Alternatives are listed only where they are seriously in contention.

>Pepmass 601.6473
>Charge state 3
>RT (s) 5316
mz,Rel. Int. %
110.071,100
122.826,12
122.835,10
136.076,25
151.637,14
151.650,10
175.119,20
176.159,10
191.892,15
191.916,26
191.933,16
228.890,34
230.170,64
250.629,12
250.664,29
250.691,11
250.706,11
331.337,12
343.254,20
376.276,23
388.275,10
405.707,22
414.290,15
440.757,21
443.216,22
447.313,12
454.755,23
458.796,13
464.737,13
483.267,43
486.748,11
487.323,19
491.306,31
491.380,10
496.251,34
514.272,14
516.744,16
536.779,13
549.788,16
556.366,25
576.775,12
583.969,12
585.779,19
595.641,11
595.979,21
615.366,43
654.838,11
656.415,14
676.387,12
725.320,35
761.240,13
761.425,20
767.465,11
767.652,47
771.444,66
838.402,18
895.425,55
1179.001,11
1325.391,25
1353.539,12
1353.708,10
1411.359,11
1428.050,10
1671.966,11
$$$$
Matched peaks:
110.07: H immonium
771.44: b5+
230.17: cleaved tag
895.43: y8+
483.27: b7++
725.32: y6+
496.25: y4+
454.76: b6++
595.98: p-H2O+++ isotope
175.12: y1+
343.25: b1+
838.40: y7+
516.74: y9++
414.29: b2+
656.42: b4+
595.64: p-H2O+++
Best hit: (+229.16)-IALEDHGINDFSSR
Assignment confidence: 99%
Not ruled out: none
Modified residues: a TMT 6/10/11-plex tag on the N-terminus
Precursor error: +2.2 ppm
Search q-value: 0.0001
Observed mass: 1801.920 Da
Order not shown by the fragments: L3-E4, N9-D10, F11-S13

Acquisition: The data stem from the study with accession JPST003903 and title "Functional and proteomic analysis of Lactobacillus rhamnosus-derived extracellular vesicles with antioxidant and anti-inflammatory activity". In terms of species, the sample is from Lacticaseibacillus rhamnosus. Experimental condition: strain: BS-Pro-8 (KCTC 15876BP); material: bacterial vesicles (extracellular vesicles and cell-derived vesicles, pooled); method: TMT 6-plex, nano-LC C18, Orbitrap Exploris 480; tmt channels: extracellular vesicles and cell-derived vesicles. Protein cleavage by trypsin. Fragmentation method: HCD.